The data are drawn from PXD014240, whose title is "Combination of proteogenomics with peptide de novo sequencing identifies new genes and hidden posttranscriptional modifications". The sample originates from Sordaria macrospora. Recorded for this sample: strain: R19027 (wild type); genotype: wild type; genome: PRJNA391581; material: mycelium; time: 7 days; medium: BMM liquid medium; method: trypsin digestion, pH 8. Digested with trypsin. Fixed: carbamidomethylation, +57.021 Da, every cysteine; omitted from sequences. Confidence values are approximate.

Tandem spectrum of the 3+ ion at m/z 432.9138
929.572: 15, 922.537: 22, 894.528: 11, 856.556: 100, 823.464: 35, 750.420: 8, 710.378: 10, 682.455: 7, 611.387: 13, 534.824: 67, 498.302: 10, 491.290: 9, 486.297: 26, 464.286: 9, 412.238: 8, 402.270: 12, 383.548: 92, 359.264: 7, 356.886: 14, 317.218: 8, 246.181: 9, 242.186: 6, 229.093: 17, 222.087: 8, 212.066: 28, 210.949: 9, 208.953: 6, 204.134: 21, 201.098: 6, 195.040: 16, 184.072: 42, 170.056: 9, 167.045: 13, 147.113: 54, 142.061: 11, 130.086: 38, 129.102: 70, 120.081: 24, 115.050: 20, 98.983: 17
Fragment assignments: y7 at 856.556, y1-H2O at 129.102, y9²⁺ at 534.824, y1 at 147.113, y1-NH3 at 130.086, b2-NH3 at 212.066, y8²⁺ at 486.297, b2 at 229.093, y9³⁺ at 356.886, internal PDLRVE at 710.378, internal LRVE at 498.302, y2 at 246.181, y3 at 359.264, a2 at 201.098
Best match: NNPDLRVELVK [99%]
Modifications: none
Chemical formula: C56H97N17O18
Theoretical neutral mass: 1295.7197 Da
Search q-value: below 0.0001
Species: Sordaria macrospora
Precursor neutral mass: 1295.720 Da